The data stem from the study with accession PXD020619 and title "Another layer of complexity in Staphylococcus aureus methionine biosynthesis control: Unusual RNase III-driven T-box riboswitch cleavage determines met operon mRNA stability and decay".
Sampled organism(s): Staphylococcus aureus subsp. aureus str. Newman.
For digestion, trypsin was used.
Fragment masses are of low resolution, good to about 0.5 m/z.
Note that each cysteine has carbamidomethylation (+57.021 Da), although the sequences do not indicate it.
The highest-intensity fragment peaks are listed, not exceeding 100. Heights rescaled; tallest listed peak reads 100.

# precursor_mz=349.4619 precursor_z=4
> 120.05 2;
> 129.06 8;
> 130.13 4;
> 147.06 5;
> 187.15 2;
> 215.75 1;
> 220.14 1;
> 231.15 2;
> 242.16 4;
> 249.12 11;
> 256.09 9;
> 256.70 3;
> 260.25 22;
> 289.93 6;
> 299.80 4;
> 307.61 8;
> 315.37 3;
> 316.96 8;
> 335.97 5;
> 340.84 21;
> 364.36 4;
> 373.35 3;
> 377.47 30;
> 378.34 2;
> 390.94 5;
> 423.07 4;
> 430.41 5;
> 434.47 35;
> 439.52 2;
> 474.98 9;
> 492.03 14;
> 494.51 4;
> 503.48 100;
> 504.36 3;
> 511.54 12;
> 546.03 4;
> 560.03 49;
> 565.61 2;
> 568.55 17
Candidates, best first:
1. KHFDLRPAGIIK [high, 99%]
Mass error: -0.7 ppm | Explained intensity: 28% | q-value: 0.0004 | Order taken from the database: K1-H2, L5-R6, P7-A8
Ion assignments: 434.47 = y8++, 260.25 = y2, 568.55 = b10++, 492.03 = y9++, 249.12 = b2-NH3, 147.06 = y1, 430.41 = y4, 299.80 = y6++, 373.35 = y3, 120.05 = F immonium, 565.61 = y10++